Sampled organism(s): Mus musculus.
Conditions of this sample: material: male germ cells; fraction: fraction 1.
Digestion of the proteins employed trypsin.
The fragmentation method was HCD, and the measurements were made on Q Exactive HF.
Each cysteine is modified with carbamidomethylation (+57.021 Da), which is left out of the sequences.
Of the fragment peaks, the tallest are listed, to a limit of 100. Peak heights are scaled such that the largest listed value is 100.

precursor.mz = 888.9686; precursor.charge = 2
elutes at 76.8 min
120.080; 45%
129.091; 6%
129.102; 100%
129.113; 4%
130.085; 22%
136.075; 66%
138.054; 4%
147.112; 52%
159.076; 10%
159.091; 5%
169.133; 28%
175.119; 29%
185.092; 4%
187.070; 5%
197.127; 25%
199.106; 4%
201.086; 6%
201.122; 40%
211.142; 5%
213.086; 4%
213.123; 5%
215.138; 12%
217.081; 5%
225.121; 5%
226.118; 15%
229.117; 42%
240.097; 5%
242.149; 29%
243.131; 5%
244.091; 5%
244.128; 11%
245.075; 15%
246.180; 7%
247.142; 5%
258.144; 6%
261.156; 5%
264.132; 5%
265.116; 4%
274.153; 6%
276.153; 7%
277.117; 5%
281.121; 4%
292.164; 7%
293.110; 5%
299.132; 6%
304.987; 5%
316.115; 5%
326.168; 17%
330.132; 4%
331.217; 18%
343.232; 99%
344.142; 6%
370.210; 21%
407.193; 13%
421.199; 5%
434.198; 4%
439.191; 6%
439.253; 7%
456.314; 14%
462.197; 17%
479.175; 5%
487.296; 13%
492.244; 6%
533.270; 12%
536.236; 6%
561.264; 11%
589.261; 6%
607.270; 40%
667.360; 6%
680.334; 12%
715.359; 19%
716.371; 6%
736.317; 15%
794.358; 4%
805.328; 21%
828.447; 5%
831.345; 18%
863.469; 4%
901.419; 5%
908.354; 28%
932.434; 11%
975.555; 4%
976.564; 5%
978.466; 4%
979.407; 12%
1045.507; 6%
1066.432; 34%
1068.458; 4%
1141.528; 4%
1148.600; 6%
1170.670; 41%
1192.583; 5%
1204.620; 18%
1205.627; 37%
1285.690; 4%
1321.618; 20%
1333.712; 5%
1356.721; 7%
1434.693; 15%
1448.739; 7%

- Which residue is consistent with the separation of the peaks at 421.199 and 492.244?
  For a gap of 71.045, the match is alanine (A), with residue mass 71.037.

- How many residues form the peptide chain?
  It has 15 residues.

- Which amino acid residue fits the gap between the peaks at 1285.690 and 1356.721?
  The interval measures 71.031 and matches alanine (A), residue mass 71.037.

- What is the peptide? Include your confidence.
  KYEADPVELFEIPVK
Certainty: 0.99

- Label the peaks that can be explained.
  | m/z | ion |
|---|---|
| 129.10 | y1-18 |
| 343.23 | y3 |
| 136.08 | immonium Y |
| 147.11 | y1 |
| 120.08 | immonium F |
| 1170.67 | y10 |
| 607.27 | b5 |
| 130.09 | y1-17 |
| 1321.62 | b11 |
| 715.36 | int. PVELFE |
| 326.17 | int. PVE |
| 1434.69 | b12 |
| 456.31 | y4 |
| 932.43 | b8 |
| 246.18 | y2 |
| 1356.72 | y12 |
| 292.16 | b2 |
| 439.25 | int. PVEL |
| 1045.51 | b9 |
| 492.24 | b4 |
| 274.15 | b2-18 |
| 589.26 | b5-18 |
| 421.20 | b3 |
| 479.18 | int. YEAD |
| 1192.58 | b10 |
| 316.12 | int. EAD |
| 1285.69 | y11 |

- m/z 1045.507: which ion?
  You are looking at b9 at m/z 1045.507, which corresponds to the first 9 residues (KYEADPVEL), charge 1+.

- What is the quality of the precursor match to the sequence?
  Error in ppm: -6.7 (calculated m/z 888.9746).

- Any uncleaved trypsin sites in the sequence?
  Number missed: 1, directly after K1.